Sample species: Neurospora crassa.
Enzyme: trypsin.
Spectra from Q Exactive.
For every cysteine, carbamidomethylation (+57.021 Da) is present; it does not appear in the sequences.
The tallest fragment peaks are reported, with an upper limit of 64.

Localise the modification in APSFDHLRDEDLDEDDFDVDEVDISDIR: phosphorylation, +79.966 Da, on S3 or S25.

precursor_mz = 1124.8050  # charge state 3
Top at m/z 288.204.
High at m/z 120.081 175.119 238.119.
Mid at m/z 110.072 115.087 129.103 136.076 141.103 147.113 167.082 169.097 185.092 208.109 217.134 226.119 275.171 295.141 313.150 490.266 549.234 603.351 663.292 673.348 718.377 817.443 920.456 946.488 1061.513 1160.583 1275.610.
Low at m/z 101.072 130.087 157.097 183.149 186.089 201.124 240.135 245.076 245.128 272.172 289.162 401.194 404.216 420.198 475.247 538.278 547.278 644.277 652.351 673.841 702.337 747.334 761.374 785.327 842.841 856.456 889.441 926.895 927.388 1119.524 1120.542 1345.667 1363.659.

The modification lies on S3, hence APS(ph)FDHLRDEDLDEDDFDVDEVDISDIR. Putting the modification on S3 matches y5 at 603.351, y6 at 718.377 and y9 at 1061.513; putting it on S25 does not.

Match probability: 99%
Peak labels: 175.12: y1 +R | 288.20: y2 +I | 490.27: y4 +SD | 603.35: y5 +I | 718.38: y6 +D | 817.44: y7 +V | 946.49: y8 +E | 1061.51: y9 +D | 1160.58: y10 +V | 1275.61: y11 +D | 169.10: b2 +AP | 238.12: b3-H3PO4 | 747.33: b13-H3PO4(2+) | 926.90: b16-H3PO4(2+) | 141.10: a2 | 201.12: IS internal | 245.08: DE internal | 110.07: imm. H | 120.08: imm. F